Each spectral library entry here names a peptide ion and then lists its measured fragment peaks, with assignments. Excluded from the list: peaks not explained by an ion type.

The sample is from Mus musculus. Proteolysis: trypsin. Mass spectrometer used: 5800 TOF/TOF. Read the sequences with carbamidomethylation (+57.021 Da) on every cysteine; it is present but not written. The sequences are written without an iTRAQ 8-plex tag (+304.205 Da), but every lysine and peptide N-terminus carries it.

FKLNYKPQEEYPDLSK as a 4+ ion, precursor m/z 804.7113
136.0773 : 20% (imm(Y)), 451.3257 : 4% (y_1), 484.2036 : 3% (int. PQEE), 513.7878 : 2% (y_6++), 538.3494 : 12% (y_2), 556.3577 : 6% (b_4++), 651.4293 : 7% (y_3), 766.4580 : 12% (y_4), 785.1005 : 3% (b_11+++), 863.5135 : 40% (y_5),
884.5743 : 3% (b_2), 997.6718 : 4% (b_3), 2061.2651 : 8% (b_9), 2190.2668 : 32% (b_10), 2325.3425 : 9% (a_11), 2353.3323 : 26% (b_11), 3215.8479 : 100% (precursor)
Conf.: almost certain, 99%

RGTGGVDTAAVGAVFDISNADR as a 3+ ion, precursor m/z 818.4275
158.0931 : 20% (y_1-NH3), 175.1196 : 14% (y_1), 201.1256 : 8% (int. IS), 524.7927 : 42% (b_8++), 560.3091 : 37% (b_9++), 562.2626 : 7% (y_5), 586.8246 : 14% (b_10-H2O++), 595.8270 : 100% (b_10++), 636.3597 : 8% (b_11-H2O++), 645.3622 : 26% (b_11++),
673.8753 : 45% (b_12++), 675.3504 : 33% (y_6), 812.4194 : 8% (precursor-H2O+++), 937.4437 : 45% (y_8), 947.5167 : 36% (b_7), 1036.5062 : 18% (y_9), 1164.5701 : 47% (y_11), 1190.6453 : 26% (b_10), 1263.6272 : 7% (y_12), 1417.7743 : 45% (b_13),
1516.8533 : 30% (b_14), 2453.2898 : 36% (precursor)
Conf.: almost certain, 99%

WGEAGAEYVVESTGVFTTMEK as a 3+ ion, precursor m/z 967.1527
448.2445 : 13% (y_5-H2O++), 491.2975 : 19% (b_1), 521.7875 : 14% (y_6-H2O++), 580.3674 : 42% (y_2), 711.3984 : 22% (y_3), 748.3876 : 33% (b_4), 812.4371 : 22% (y_4), 876.4628 : 21% (b_6), 913.4955 : 79% (y_5), 1005.4893 : 81% (b_7),
1060.5608 : 86% (y_6), 1168.5597 : 100% (b_8), 1216.6349 : 10% (y_8), 1267.6044 : 62% (b_9), 1366.6842 : 63% (b_10), 1495.7106 : 32% (b_11), 2171.0488 : 28% (b_18-H2O)
Conf.: almost certain, 99%

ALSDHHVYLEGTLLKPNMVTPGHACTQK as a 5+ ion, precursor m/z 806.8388
110.0721 : 100% (imm(H)), 136.0775 : 17% (imm(Y)), 212.1028 : 7% (int. PN), 305.2143 : 3% (intact tag), 376.2237 : 2% (int. VYL), 376.2527 : 2% (b_1), 442.2122 : 3% (int. PNMV), 451.3161 : 4% (y_1), 483.2617 : 12% (b_6++), 489.3344 : 3% (b_2),
523.7899 : 3% (b_7-H2O++), 524.7776 : 3% (y_6++), 605.3253 : 2% (b_8-H2O++), 659.4786 : 2% (int. LLK), 680.4202 : 6% (y_3), 691.3914 : 16% (b_4), 735.3898 : 2% (b_10++), 800.4550 : 3% (a_5), 822.4315 : 3% (y_4-H2O), 828.4518 : 22% (b_5),
840.4548 : 6% (y_4), 911.4863 : 6% (y_5), 1064.5765 : 10% (b_7), 1068.2358 : 2% (y_23+++), 1202.6313 : 25% (y_8), 1227.6550 : 17% (b_8), 1609.8282 : 8% (b_12-H2O), 1627.8391 : 3% (b_12), 1722.9150 : 6% (b_13-H2O), 1744.8625 : 10% (y_13),
2177.1704 : 4% (y_14), 2286.3018 : 11% (b_15), 2966.6084 : 7% (y_21)
Conf.: almost certain, 99%